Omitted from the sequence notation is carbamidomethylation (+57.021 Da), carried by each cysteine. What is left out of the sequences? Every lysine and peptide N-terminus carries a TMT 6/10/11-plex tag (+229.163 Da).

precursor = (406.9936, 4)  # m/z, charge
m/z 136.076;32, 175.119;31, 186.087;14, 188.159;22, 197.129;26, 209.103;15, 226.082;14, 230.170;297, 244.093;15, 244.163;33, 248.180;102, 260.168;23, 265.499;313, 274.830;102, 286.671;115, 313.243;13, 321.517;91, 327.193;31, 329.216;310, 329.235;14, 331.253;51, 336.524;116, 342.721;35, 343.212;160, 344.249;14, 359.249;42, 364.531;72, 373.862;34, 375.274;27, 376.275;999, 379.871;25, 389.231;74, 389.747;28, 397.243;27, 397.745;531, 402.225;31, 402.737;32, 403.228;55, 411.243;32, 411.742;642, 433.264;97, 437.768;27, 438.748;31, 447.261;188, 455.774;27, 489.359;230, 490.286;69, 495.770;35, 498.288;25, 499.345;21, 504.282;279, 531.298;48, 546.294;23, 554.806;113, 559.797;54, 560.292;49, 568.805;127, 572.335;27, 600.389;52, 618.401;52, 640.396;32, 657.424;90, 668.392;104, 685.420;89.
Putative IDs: {"REGIHANEIK": "confident"}
Mods: only the fixed ones; Mass error: -0.6 ppm; Intensity explained: 62%; Protein match: Serine/threonine-protein kinase MRCK alpha (CDC42BPA, Q5VT25); Species: Homo sapiens; Observed mass: 1623.945 Da
Interpreted peaks: 376.275 y1, 411.742 b5^2+, 230.170 cleaved tag, 504.282 b7^2+, 489.359 y2, 447.261 b6^2+, 343.212 b4^2+, 568.805 b8^2+, 336.524 b7^3+, 286.671 b3^2+, 668.392 b4-NH3, 274.830 b5^3+, 657.424 a4, 685.420 b4, 403.228 b5-NH3^2+, 559.797 b8-H2O^2+, 600.389 y3-H2O, 618.401 y3, 560.292 b8-NH3^2+, 359.249 y1-NH3, 495.770 b7-NH3^2+, 402.737 precursor-NH3^4+, 438.748 b6-NH3^2+, 572.335 b3, 498.288 b2-NH3, 209.103 int. HA, 244.093 int. NE, 186.087 int. AN, 226.082 int. NE-H2O

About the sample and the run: The biological material was derived from Homo sapiens. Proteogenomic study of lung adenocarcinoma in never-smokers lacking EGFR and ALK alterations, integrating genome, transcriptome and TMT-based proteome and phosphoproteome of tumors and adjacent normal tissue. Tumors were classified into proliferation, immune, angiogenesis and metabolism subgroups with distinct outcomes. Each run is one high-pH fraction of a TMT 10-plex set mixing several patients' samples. Sample details: material: lung tissue; clinical group: never-smoker lung adenocarcinoma without EGFR or ALK alteration; extract: tryptic peptides, high-pH reversed-phase fraction, global proteome; fraction: 8. Protease for the digest: trypsin. Peptides were fragmented with HCD and the spectra were recorded on Q Exactive.